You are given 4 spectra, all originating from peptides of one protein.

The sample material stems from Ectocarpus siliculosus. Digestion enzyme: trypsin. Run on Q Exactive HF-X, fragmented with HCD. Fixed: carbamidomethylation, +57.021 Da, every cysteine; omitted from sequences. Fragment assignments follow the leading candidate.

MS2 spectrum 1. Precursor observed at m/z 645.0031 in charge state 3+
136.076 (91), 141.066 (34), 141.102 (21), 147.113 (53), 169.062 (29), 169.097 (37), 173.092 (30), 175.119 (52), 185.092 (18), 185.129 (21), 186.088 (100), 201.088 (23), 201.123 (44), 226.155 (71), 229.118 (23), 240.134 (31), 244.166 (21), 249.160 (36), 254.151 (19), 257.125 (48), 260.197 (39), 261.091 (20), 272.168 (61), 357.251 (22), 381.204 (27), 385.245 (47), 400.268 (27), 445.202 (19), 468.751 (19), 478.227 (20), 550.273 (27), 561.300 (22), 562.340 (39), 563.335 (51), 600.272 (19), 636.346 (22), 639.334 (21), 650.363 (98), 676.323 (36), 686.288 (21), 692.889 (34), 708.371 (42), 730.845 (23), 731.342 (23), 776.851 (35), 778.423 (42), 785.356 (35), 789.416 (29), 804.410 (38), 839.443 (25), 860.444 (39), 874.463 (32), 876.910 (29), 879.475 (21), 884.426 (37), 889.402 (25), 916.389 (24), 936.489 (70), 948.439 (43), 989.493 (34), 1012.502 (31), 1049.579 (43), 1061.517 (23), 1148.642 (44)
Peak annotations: b2 = 186.088; y5 = 650.363; imm. Y = 136.076; int(KP) = 226.155; y8 = 936.489; y2 = 272.168; y1 = 175.119; y4 = 563.335; b3 = 257.125; y10 = 1148.642; y9 = 1049.579; y6 = 778.423; b8 = 884.426; b7 = 785.356; y12^2 = 692.889; y15^2 = 874.463; b2-NH3 = 169.062; y6-NH3^2 = 381.204; y3 = 400.268; b6 = 686.288; prec-NH3^3 = 639.334; y7 = 879.475; y8^2 = 468.751
Possible sequences:
1. ANAYEHVVLGTQSYKPR, probability 99%

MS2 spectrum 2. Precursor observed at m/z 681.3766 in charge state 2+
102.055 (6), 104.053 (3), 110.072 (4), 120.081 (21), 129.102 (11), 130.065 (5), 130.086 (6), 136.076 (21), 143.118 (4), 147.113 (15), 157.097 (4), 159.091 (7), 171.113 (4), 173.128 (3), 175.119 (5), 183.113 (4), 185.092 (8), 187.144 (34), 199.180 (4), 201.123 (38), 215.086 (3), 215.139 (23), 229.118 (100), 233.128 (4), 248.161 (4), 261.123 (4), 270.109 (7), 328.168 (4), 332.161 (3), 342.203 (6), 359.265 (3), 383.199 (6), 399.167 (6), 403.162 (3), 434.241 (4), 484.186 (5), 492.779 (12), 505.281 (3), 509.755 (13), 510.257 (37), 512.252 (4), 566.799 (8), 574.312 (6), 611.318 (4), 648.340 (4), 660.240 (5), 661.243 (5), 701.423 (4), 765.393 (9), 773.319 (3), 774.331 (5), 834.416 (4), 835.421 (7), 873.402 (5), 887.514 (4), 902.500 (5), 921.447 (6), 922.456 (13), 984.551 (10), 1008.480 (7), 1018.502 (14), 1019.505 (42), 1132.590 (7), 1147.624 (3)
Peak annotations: a2 = 187.144; b2 = 215.139; imm. Y = 136.076; y1 = 147.113; y8^2 = 492.779; y1-H2O = 129.102; y8 = 984.551; imm. W = 159.091; y1-NH3 = 130.086; int(PWD) = 399.167; y9^2 = 574.312; int(PWDIV) = 611.318; y6 = 701.423; int(PWDI) = 512.252; y9 = 1147.624
Possible sequences:
1. TIYPWDIVVQK, probability 99%
Another precursor seems to contribute: EGSFPGDMTLGGEPYAWTK (3+), giving y2 = 248.161; y3 = 434.241; y4 = 505.281; y6 = 765.393; y9 = 1008.480

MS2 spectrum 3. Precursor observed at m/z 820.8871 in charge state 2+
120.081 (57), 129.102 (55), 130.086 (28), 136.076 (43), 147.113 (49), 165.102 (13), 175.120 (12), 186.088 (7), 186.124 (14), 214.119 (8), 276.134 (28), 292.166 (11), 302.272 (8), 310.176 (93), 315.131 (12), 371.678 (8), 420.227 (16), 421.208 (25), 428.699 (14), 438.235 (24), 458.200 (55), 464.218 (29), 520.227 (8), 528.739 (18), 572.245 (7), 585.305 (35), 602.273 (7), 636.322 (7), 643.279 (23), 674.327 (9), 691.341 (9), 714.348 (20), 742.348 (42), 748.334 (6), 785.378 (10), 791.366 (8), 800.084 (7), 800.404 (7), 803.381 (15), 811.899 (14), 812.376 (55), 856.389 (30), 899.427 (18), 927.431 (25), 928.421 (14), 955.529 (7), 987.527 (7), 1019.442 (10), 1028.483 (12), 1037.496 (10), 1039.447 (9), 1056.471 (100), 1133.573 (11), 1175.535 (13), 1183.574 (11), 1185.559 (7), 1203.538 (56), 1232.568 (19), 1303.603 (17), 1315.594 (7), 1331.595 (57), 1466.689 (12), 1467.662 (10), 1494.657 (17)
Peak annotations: b10 = 1056.471; y2 = 310.176; imm. F = 120.081; b12 = 1331.595; b11 = 1203.538; prec-NH3^2 = 812.376; y1-H2O = 129.102; b4 = 458.200; y1 = 147.113; imm. Y = 136.076; b7 = 742.348; y4 = 585.305; b8 = 856.389; b9^2 = 464.218; y1-NH3 = 130.086; int(FQ) = 276.134; y3-NH3 = 421.208; b9 = 927.431; y3 = 438.235; b6 = 643.279; y5 = 714.348; y7 = 899.427; b10^2 = 528.739; a12 = 1303.603; b13 = 1494.657; y3-H2O = 420.227; b8^2 = 428.699; int(VN-CO) = 186.124; int(NAE) = 315.131; y10 = 1183.574; y2-H2O = 292.166; y6 = 785.378; b10-NH3 = 1039.447; int(VN) = 214.119; b10-NH3^2 = 520.227; b7^2 = 371.678; int(NA) = 186.088; b5 = 572.245; b11^2 = 602.273
Possible sequences:
1. RGEDNAVNAEFQYK, probability 99%

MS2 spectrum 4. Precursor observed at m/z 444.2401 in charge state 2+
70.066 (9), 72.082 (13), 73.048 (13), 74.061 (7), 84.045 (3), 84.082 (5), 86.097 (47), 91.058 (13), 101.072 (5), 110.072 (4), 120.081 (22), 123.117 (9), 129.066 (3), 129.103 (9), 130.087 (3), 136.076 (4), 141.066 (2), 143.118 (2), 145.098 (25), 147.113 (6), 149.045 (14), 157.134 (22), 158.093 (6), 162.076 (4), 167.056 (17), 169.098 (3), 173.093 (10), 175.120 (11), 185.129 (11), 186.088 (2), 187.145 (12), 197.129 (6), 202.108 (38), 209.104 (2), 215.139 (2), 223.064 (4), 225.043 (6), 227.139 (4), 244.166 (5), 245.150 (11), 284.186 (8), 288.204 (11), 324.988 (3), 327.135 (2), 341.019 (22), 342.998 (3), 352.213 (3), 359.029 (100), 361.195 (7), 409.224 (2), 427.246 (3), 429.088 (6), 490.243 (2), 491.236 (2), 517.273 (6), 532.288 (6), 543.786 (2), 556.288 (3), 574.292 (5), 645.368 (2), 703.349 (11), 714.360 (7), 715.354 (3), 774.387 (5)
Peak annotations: imm. L/I = 86.097; a2 = 157.134; imm. V = 72.082; y6 = 703.349; y1 = 175.120; b2 = 185.129; y2 = 361.195; y1-NH3 = 158.093; y7 = 774.387; imm. E-H2O = 84.045; y3 = 490.243; int(AGG) = 186.088
Possible sequences:
1. LAGGVEWR, probability 98%

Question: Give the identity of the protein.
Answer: Eukaryotic translation initiation factor 3 subunit D (EIF3d, D8LNN8).

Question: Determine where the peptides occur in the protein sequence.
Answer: RGEDNAVNAEFQYK (68-81), TIYPWDIVVQK (285-295), LAGGVEWR (434-441), ANAYEHVVLGTQSYKPR (489-505).

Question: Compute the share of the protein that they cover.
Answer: Coverage = 50/578 residues = 9%.